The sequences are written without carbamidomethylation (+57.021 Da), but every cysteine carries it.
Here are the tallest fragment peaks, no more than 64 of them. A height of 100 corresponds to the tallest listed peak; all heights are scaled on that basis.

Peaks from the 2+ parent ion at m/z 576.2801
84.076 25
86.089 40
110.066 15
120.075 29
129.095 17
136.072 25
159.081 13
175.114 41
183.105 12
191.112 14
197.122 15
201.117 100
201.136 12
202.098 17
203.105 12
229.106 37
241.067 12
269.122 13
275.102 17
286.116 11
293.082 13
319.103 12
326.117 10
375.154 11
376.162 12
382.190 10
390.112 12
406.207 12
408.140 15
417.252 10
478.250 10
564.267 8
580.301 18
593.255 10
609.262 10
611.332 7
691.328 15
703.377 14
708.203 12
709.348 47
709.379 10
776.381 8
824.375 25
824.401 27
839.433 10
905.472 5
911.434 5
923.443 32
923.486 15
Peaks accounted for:
  580.301 y4
  709.348 y5
  824.375 y6
  923.443 y7
Call: DIVDEYLER
Chance of being right: 0.99
PTMs: none | Formula: C50H78N12O19 | Intensity explained: 14% | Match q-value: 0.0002 | Source protein: Uncharacterized N-acetyltransferase YvbK (yvbK, O32248) | Protein positions: 30-38 | Organism: Bacillus subtilis

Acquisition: Biological source: Bacillus subtilis. Conditions of this sample: extract: phosphopeptide enrichment. Digested with trypsin. Spectra from TripleTOF 5600.